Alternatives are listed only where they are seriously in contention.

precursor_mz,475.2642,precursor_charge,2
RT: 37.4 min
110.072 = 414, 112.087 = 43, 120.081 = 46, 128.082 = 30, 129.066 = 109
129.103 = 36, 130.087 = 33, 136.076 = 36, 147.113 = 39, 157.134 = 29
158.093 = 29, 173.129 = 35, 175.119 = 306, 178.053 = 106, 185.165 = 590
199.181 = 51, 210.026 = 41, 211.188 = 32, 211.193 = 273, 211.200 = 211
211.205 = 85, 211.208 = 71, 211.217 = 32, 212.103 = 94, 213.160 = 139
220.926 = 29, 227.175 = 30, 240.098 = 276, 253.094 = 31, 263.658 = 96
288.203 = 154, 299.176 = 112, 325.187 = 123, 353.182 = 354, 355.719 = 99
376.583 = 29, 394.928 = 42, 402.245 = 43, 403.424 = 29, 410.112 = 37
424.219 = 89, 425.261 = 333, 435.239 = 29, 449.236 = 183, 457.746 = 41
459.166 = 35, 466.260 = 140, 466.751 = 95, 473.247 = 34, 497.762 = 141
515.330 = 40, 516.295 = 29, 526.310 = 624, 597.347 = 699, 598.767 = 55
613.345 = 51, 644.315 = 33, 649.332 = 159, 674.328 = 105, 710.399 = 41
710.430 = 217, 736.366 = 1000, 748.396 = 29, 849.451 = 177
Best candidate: [-17.0265]-QQLATHLR
Probability: 99%
Modifications: cyclisation to pyroglutamate on the N-terminus
Formula: C41H68N14O12
Precursor mass error: -0.3 ppm
From protein: Zinc finger protein 212 (ZNF212, Q9UDV6)
Protein positions: 329-336
Taxon: Homo sapiens
Observed mass: 948.514 Da
Marked peaks:
y1+: 175.119
y2+: 288.203
y3+: 425.261
y4+: 526.310
y4++: 263.658
y5+: 597.347
y5++: 299.176
y6+: 710.430
y6++: 355.719
b2+: 240.098
b3+: 353.182
b4+: 424.219
y1-NH3+: 158.093
b6-H2O+: 644.315
a2+: 212.103
a3+: 325.187
parent-H2O++: 466.260
parent-NH3++: 466.751
H immonium: 110.072
R-NH3 immonium: 112.087

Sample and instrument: Derived from Homo sapiens. Sample conditions: strain: U2OS; material: cells; method: Q Exactive HF. The sample was digested using trypsin. Fragmentation was done with HCD.